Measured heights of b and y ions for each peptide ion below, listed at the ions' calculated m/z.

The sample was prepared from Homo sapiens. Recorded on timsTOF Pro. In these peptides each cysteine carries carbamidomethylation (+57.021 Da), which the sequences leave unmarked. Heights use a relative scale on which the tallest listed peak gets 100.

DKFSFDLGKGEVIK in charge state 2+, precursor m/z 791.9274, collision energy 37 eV
pic 244.1292 intensité 48 <b(2)>
pic 260.1969 intensité 55 <y(2)>
pic 391.1976 intensité 100 <b(3)>
pic 478.2296 intensité 15 <b(4)>
pic 488.3079 intensité 33 <y(4)>
pic 545.3293 intensité 52 <y(5)>
pic 625.2980 intensité 11 <b(5)>
pic 673.4243 intensité 32 <y(6)>
pic 730.4457 intensité 63 <y(7)>
pic 740.3250 intensité 44 <b(6)>
pic 843.5298 intensité 26 <y(8)>
pic 853.4091 intensité 44 <b(7)>
pic 910.4305 intensité 23 <b(8)>
pic 958.5568 intensité 28 <y(9)>
pic 1038.5255 intensité 28 <b(9)>
pic 1105.6252 intensité 24 <y(10)>
pic 1192.6572 intensité 48 <y(11)>
pic 1224.5895 intensité 30 <b(11)>
pic 1323.6580 intensité 33 <b(12)>
pic 1339.7256 intensité 34 <y(12)>
pic 1436.7421 intensité 32 <b(13)>

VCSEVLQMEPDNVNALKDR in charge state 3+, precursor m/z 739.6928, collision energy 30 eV
pic 260.1064 intensité 59 <b(2)>
pic 418.2408 intensité 93 <y(3)>
pic 476.1810 intensité 51 <b(4)>
pic 531.3250 intensité 70 <y(4)>
pic 571.3016 intensité 41 <y(10)++>
pic 575.2494 intensité 75 <b(5)>
pic 635.8229 intensité 91 <y(11)++>
pic 701.3432 intensité 93 <y(12)++>
pic 765.3725 intensité 100 <y(13)++>
pic 821.9145 intensité 67 <y(14)++>
pic 947.4325 intensité 61 <b(8)>
pic 979.4860 intensité 85 <y(17)++>
pic 1059.5013 intensité 16 <y(18)++>
pic 1076.4751 intensité 85 <b(9)>
pic 1141.5961 intensité 64 <y(10)>

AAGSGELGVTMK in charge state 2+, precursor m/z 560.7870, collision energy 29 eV
pic 278.1533 intensité 36 <y(2)>
pic 379.2010 intensité 72 <y(3)>
pic 478.2694 intensité 58 <y(4)>
pic 535.2908 intensité 100 <y(5)>
pic 648.3749 intensité 51 <y(6)>
pic 777.4175 intensité 10 <y(7)>
pic 834.4390 intensité 54 <y(8)>
pic 843.4207 intensité 53 <b(10)>
pic 921.4710 intensité 42 <y(9)>
pic 978.4924 intensité 70 <y(10)>
pic 1049.5295 intensité 25 <y(11)>